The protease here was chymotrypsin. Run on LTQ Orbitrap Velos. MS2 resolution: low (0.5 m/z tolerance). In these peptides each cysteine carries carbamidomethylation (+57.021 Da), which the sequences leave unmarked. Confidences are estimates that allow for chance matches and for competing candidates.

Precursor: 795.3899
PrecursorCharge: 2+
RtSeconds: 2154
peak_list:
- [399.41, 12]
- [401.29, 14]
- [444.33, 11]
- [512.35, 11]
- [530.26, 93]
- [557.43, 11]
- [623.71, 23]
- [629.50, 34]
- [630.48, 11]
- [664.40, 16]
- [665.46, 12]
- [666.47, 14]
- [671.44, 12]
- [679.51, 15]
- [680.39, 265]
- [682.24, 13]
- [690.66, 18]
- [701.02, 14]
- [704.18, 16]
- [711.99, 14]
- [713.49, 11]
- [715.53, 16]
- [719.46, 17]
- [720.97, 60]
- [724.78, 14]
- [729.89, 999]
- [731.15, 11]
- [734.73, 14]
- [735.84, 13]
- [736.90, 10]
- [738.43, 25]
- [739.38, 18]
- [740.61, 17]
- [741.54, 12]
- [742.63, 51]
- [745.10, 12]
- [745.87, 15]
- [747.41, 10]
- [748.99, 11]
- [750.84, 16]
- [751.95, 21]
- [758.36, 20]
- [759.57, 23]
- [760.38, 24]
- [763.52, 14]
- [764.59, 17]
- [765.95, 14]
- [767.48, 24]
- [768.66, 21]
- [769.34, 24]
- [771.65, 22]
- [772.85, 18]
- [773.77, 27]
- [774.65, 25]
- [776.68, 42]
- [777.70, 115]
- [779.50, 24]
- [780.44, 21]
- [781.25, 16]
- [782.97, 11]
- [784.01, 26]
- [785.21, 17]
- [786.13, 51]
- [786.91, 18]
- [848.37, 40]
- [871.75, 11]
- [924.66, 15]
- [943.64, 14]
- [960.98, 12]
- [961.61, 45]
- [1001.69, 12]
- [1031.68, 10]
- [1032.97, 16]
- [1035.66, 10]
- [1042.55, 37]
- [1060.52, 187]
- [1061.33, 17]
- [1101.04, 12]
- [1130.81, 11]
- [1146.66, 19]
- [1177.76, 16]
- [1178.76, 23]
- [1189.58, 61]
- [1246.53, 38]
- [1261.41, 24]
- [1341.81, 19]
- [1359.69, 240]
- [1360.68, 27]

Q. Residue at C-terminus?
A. That is leucine or isoleucine (L/I).

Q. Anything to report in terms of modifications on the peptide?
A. No modifications to list.

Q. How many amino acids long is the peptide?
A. 15 residues.

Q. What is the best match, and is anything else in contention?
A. GGTIDDCELVEGLVL, secure, 99%

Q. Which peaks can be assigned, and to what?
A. 530.26 (y5), 629.50 (y6), 630.48 (y6 13C), 742.63 (y7), 848.37 (b8), 961.61 (b9), 1042.55 (b10-H2O), 1060.52 (b10), 1061.33 (b10 13C), 1189.58 (b11), 1246.53 (b12), 1359.69 (b13), 1360.68 (b13 13C)

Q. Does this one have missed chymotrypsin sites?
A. Count: 2. Location: after L9 and L13.

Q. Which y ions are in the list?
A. y5, y6 and y7.